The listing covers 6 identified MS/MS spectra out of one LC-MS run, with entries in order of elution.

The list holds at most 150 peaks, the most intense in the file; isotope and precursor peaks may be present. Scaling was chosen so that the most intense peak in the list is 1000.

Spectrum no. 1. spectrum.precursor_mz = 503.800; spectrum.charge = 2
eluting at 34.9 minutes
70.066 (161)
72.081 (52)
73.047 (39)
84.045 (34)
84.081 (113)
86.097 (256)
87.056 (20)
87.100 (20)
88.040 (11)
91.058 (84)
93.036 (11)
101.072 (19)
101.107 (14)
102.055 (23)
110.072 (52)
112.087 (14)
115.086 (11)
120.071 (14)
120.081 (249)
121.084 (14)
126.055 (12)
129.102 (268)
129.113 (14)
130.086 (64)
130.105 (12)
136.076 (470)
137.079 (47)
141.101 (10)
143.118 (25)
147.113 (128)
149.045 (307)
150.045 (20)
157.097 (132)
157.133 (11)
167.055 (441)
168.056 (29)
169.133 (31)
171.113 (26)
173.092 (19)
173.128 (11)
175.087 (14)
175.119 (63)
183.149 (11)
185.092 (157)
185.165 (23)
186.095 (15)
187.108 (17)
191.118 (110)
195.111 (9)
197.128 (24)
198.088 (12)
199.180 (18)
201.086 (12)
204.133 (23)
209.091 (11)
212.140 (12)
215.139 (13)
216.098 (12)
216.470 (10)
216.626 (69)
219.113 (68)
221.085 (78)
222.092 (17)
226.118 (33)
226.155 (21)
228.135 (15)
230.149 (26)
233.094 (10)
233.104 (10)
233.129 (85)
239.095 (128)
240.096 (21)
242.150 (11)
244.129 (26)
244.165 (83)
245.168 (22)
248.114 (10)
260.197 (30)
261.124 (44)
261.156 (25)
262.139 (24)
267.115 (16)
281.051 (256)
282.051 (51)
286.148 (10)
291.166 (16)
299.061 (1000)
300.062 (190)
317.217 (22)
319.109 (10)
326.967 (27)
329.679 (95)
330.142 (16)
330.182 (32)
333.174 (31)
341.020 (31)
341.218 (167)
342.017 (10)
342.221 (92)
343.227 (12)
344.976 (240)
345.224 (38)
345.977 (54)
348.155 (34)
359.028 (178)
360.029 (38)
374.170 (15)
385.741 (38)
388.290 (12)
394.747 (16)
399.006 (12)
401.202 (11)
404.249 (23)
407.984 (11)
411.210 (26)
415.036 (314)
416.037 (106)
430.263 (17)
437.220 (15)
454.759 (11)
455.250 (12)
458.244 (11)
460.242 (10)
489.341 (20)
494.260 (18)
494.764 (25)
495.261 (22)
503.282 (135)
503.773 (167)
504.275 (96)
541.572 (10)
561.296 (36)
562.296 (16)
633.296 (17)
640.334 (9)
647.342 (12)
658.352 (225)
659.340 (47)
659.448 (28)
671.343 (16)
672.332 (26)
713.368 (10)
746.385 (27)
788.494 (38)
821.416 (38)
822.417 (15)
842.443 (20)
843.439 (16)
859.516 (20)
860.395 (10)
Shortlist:
  FAEGITKIK (highly likely)
Modified residues: none
Molecular formula: C47H79N11O13
Ions assigned:
147.113 y1
260.197 y2
388.290 y3
489.341 y4
659.448 y6
788.494 y7
394.747 y7++
859.516 y8
430.263 y8++
219.113 b2
348.155 b3
129.102 y1-H2O
130.086 y1-NH3
385.741 y7-H2O++
330.142 b3-H2O
191.118 a2
84.045 imm. E-H2O
84.081 imm. K-NH3
86.097 imm. L/I
101.107 imm. K
102.055 imm. E
120.081 imm. F
87.100 imm. L/I iso1
121.084 imm. F iso1
130.105 y1-H2O iso1

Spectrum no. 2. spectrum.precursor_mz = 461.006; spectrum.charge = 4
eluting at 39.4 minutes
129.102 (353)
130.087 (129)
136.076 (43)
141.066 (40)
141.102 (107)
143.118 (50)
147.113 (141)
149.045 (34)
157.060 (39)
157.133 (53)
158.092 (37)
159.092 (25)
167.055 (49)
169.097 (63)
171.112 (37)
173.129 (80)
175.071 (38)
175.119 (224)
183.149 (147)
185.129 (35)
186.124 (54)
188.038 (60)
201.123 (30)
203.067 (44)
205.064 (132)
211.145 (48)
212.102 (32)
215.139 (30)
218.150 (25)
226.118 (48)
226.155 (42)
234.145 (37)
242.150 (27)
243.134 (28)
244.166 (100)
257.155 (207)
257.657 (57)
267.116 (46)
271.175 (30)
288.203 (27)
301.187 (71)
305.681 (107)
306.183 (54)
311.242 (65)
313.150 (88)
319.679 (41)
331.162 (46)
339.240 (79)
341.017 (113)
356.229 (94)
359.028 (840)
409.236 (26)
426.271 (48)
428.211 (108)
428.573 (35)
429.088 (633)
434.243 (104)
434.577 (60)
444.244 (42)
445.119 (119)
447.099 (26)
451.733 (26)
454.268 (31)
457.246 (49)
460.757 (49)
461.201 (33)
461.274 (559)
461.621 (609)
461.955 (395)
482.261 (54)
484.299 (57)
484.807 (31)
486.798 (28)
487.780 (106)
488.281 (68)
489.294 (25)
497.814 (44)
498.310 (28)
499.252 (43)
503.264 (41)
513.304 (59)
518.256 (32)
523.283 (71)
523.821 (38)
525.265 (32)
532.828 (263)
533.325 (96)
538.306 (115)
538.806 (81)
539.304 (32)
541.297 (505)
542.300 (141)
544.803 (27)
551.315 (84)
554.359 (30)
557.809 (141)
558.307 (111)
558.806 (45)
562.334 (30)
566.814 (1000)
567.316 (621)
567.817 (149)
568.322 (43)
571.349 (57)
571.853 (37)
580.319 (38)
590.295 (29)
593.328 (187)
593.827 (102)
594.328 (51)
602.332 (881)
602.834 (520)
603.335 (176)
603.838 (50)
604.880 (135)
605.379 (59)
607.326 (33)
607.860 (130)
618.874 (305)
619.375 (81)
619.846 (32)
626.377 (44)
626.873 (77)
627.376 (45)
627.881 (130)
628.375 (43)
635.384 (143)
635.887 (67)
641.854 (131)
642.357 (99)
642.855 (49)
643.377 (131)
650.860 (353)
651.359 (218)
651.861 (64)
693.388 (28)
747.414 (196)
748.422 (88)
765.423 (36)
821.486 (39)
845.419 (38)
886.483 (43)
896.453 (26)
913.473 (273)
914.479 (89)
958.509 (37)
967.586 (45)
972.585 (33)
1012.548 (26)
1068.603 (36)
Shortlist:
  SDKPIPAGTARPNTFLR (almost certain)
Modified residues: none
Molecular formula: C81H133N25O24
Ions assigned:
175.119 y1
288.203 y2
747.414 y6
487.780 y8++
538.306 y9++
566.814 y10++
602.332 y11++
650.860 y12++
434.243 y12+++
203.067 b2
331.162 b3
428.211 b4
541.297 b5
319.679 b6++
158.092 y1-NH3
271.175 y2-NH3
886.483 y7-NH3
557.809 y10-H2O++
593.328 y11-H2O++
641.854 y12-H2O++
313.150 b3-H2O
523.283 b5-H2O
175.071 a2
513.304 a5
226.118 internal PAG
339.240 internal KPI
454.268 internal DKPI
434.577 y12+++ iso1
488.281 y8++ iso1
538.806 y9++ iso1
539.304 y9++ iso2
542.300 b5 iso1
558.307 y10-H2O++ iso1
558.806 y10-H2O++ iso2
567.316 y10++ iso1
567.817 y10++ iso2
568.322 y10++ iso3
593.827 y11-H2O++ iso1
594.328 y11-H2O++ iso2
602.834 y11++ iso1
603.335 y11++ iso2
603.838 y11++ iso3
642.357 y12-H2O++ iso1
642.855 y12-H2O++ iso2
651.359 y12++ iso1
651.861 y12++ iso2
748.422 y6 iso1

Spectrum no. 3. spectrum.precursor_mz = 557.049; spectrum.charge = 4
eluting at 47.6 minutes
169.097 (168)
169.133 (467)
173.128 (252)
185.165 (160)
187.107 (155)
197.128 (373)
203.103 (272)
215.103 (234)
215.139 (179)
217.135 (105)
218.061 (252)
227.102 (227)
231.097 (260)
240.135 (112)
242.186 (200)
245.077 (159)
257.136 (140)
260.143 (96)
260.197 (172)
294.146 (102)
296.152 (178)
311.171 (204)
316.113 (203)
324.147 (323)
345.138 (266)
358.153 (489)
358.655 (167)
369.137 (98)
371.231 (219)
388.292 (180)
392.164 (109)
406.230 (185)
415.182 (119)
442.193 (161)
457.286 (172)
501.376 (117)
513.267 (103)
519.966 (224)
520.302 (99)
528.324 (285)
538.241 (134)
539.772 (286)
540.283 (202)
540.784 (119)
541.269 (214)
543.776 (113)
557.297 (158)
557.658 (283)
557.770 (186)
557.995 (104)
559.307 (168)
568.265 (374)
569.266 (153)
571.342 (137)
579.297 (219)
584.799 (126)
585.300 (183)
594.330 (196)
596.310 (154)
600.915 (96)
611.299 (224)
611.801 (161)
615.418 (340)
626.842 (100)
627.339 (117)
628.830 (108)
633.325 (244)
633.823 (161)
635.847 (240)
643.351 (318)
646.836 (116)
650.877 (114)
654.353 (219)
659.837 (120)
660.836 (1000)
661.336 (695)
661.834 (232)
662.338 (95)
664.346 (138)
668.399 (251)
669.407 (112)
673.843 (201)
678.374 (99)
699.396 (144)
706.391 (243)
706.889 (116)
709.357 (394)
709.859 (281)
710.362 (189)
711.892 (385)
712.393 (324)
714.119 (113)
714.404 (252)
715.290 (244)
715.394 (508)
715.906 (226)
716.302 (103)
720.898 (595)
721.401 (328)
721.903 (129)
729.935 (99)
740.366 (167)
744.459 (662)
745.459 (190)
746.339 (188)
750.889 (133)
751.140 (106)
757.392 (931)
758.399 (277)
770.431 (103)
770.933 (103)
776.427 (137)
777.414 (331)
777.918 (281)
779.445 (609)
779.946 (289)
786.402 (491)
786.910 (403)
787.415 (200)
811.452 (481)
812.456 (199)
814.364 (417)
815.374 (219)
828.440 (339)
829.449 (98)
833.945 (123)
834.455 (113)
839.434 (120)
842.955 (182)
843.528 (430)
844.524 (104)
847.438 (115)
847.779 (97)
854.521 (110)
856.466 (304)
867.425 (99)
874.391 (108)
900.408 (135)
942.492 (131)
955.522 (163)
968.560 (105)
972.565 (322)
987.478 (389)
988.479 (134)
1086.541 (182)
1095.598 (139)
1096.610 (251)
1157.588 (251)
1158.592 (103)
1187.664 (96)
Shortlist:
  TENPVIMGLSSQNGQLRGPVK (highly likely)
Modified residues: none
Molecular formula: C94H161N29O31S
Ions assigned:
854.521 y8
968.560 y9
1096.610 y10
635.847 y12++
720.898 y14++
842.955 y16++
231.097 b2
345.138 b3
442.193 b4
541.269 b5
654.353 b6
626.842 y12-H2O++
627.339 y12-NH3++
711.892 y14-H2O++
777.414 y15-H2O++
833.945 y16-H2O++
203.103 a2
513.267 a5
712.393 y14-H2O++ iso1
721.401 y14++ iso1
721.903 y14++ iso2
777.918 y15-H2O++ iso1
Another precursor seems to contribute: IKELSQEVENLKLK (3+, m/z 557.66): b2 242.186, y2 260.197, b3 371.231, y3 388.292, y4 501.376, b5 571.342, y5 615.418, y6 744.459, b7 828.440, y7 843.528, y10 1187.664

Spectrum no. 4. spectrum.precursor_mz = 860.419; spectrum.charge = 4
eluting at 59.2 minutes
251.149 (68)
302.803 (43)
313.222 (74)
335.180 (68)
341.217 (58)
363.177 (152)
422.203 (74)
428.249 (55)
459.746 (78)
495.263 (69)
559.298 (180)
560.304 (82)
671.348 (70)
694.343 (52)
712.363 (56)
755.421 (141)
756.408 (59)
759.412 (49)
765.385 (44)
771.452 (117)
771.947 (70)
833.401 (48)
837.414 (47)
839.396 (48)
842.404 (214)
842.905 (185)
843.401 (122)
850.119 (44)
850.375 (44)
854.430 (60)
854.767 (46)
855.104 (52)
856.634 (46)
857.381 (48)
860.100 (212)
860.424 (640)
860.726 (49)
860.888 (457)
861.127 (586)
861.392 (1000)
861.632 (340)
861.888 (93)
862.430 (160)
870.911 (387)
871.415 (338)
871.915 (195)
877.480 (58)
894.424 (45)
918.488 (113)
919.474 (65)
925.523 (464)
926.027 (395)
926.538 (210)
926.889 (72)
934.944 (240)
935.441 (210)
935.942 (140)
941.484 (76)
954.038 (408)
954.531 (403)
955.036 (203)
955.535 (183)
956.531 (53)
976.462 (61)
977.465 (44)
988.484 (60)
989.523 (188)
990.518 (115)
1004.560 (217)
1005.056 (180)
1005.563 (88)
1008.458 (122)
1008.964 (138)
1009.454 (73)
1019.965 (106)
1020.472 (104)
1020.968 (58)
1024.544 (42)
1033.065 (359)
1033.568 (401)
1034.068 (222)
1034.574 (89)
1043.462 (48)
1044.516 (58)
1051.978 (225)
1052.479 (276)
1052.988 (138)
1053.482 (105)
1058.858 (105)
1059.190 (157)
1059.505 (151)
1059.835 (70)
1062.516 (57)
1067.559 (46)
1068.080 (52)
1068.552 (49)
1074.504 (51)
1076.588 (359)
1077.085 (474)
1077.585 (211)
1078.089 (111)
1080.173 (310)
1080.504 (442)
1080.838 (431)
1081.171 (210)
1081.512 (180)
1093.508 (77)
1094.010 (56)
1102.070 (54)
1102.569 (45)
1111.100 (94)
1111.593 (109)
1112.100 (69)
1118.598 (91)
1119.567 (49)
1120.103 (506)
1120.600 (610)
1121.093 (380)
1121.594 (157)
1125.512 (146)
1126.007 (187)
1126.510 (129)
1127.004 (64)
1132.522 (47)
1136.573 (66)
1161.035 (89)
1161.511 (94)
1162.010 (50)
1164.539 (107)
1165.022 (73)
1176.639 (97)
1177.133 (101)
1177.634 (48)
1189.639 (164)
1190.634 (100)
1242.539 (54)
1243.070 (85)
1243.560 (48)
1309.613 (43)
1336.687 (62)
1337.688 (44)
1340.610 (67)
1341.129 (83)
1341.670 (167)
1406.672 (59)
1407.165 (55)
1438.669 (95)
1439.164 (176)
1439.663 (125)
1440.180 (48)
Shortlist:
  TVPGAHPVPVYAFSM[Oxidation]QGPTYREEASQTVGSMK (highly likely)
Modified residues: oxidation on M15
Molecular formula: C151H232N40O48S2
Ions assigned:
422.203 y4
837.414 y8
842.404 y15++
870.911 y16++
934.944 y17++
1008.458 y18++
1051.978 y19++
1125.512 y20++
1161.035 y21++
1242.539 y22++
1340.610 y24++
1438.669 y26++
1080.173 y30+++
759.412 b8
1118.598 b11
1189.639 b12
1336.687 b13
712.363 b14++
833.401 y15-H2O++
976.462 y18-CH4SO++
1043.462 y19-NH3++
1093.508 y20-CH4SO++
1406.672 y26-CH4SO++
363.177 internal PGAH
559.298 internal PGAHPV
560.304 internal PGAHPV iso1
842.905 y15++ iso1
843.401 y15++ iso2
871.415 y16++ iso1
871.915 y16++ iso2
935.441 y17++ iso1
935.942 y17++ iso2
1008.964 y18++ iso1
1052.479 y19++ iso1
1052.988 y19++ iso2
1053.482 y19++ iso3
1080.504 y30+++ iso1
1080.838 y30+++ iso2
1081.171 y30+++ iso3
1094.010 y20-CH4SO++ iso1
1126.007 y20++ iso1
1126.510 y20++ iso2
1127.004 y20++ iso3
1190.634 b12 iso1
1337.688 b13 iso1
1407.165 y26-CH4SO++ iso1
1439.164 y26++ iso1
1439.663 y26++ iso2

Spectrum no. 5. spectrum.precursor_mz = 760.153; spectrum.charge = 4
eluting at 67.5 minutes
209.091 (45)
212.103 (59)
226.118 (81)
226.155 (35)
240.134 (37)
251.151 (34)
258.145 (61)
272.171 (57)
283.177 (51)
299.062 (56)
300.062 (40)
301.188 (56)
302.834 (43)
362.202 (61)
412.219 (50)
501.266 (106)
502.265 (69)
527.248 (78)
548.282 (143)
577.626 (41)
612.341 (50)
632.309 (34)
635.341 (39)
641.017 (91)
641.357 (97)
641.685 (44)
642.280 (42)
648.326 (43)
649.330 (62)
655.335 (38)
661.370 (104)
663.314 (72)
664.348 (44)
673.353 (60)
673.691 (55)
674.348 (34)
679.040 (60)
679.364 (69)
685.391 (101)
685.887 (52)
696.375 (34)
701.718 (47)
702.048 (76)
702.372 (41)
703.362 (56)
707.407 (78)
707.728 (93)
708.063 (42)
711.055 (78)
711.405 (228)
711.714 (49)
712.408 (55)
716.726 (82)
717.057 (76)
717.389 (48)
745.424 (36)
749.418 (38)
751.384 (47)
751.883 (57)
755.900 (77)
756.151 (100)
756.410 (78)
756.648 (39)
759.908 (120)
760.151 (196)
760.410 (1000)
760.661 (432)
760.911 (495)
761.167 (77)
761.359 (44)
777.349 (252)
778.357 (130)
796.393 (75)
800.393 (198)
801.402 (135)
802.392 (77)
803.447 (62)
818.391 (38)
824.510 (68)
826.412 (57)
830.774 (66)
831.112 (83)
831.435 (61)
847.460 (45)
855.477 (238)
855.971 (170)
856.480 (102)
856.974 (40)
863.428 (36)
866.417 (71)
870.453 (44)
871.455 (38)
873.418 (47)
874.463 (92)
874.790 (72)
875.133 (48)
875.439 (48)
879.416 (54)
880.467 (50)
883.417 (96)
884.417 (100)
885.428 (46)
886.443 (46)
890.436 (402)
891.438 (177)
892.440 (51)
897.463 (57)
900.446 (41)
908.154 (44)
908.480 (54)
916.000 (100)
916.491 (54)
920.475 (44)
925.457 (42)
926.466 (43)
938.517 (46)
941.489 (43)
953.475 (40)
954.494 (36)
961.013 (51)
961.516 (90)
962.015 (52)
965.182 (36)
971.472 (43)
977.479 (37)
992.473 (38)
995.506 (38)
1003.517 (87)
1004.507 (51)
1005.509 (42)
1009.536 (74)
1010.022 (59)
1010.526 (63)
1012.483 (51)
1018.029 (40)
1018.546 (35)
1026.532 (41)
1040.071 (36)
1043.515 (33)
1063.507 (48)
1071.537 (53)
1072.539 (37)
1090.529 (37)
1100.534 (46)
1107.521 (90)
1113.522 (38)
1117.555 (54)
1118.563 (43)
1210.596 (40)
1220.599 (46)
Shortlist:
  VDRLAGVINFQRPKDPNNLLNDWSQK (highly likely)
Modified residues: none
Molecular formula: C134H213N41O40
Ions assigned:
362.202 y3
548.282 y4
663.314 y5
777.349 y6
890.436 y7
1003.517 y8
1117.555 y9
612.341 b6
711.405 b7
824.510 b8
685.391 b12++
855.477 b15++
961.013 b17++
641.017 b17+++
1018.029 b18++
679.040 b18+++
716.726 b19+++
830.774 b22+++
258.145 y2-NH3
873.418 y7-NH3
1100.534 y9-NH3
826.412 y14-NH3++
1009.536 b18-NH3++
755.900 precursor-NH3++++
760.151 precursor++++
641.357 b17+++ iso1
685.887 b12++ iso1
712.408 b7 iso1
717.057 b19+++ iso1
717.389 b19+++ iso2
756.151 precursor-NH3++++ iso1
778.357 y6 iso1
831.112 b22+++ iso1
891.438 y7 iso1
892.440 y7 iso2
961.516 b17++ iso1
962.015 b17++ iso2
1118.563 y9 iso1

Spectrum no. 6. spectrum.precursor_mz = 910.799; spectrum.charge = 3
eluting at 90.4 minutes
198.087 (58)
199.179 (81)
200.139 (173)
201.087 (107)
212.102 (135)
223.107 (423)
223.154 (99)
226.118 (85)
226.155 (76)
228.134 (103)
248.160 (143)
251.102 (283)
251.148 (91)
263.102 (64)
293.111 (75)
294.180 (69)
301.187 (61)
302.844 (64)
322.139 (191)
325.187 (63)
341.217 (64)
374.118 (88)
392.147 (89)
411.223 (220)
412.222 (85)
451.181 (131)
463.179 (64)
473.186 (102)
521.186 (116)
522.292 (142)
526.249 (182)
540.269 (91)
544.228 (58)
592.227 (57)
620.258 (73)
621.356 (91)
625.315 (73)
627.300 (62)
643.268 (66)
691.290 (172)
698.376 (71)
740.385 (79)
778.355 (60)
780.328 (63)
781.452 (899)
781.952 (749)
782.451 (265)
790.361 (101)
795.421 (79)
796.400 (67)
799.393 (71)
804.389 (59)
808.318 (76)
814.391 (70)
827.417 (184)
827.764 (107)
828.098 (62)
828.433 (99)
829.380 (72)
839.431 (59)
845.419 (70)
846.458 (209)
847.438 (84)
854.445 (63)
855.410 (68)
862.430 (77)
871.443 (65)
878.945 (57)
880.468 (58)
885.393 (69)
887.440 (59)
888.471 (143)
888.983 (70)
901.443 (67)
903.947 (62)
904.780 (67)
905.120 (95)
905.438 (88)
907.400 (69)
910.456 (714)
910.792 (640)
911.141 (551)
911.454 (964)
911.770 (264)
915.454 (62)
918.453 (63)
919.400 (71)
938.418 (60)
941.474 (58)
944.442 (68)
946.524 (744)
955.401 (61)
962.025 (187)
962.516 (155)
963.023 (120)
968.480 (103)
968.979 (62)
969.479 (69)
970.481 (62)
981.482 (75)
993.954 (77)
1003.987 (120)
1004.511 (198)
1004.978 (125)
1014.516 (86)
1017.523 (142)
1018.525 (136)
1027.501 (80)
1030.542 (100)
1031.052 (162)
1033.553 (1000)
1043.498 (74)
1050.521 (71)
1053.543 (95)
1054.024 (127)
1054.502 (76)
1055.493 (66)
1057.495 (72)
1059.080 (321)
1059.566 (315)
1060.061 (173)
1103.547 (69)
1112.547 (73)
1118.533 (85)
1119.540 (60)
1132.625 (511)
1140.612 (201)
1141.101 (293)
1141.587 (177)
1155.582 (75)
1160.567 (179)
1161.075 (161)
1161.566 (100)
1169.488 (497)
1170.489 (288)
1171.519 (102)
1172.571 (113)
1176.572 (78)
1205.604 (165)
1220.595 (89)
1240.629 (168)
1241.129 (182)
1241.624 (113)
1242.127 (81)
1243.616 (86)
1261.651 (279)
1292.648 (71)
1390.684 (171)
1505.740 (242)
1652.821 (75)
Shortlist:
  SYAEYGHFVDIRIAALEAVVDYTK (almost certain)
Modified residues: none
Molecular formula: C126H188N30O38
Ions assigned:
248.160 y2
411.223 y3
526.249 y4
625.315 y5
795.421 y7
781.452 y14++
962.025 y17++
1030.542 y18++
1059.080 y19++
1140.612 y20++
1240.629 y22++
251.102 b2
322.139 b3
451.181 b4
808.318 b7
955.401 b8
1169.488 b10
903.947 b16++
968.480 b17++
1003.987 b18++
1053.543 b19++
1160.567 b21++
1292.648 b23++
223.107 a2
780.328 a7
904.780 precursor-H2O+++
910.792 precursor+++
781.952 y14++ iso1
782.451 y14++ iso2
905.120 precursor-H2O+++ iso1
968.979 b17++ iso1
969.479 b17++ iso2
1031.052 y18++ iso1
1161.075 b21++ iso1
1170.489 b10 iso1
1241.129 y22++ iso1
1241.624 y22++ iso2
1242.127 y22++ iso3

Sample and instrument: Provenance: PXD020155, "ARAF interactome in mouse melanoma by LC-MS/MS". Sample source (organism): Mus musculus. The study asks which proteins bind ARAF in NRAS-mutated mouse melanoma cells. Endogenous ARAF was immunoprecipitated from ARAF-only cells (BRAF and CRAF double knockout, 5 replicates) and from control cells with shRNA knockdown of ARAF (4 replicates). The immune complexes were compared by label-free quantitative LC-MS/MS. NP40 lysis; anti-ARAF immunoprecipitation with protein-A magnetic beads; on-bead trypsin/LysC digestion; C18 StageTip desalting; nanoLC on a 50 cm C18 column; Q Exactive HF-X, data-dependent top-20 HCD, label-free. Experimental condition: strain: NRAS-mutated mouse melanoma cells; material: cultured melanoma cells; medium: HAM F-12 with 10% fetal bovine serum; extract: anti-ARAF immunoprecipitation, on-bead tryptic digest. Enzyme used for proteolysis: trypsin. MS/MS on Q Exactive HF-X, fragmentation by HCD.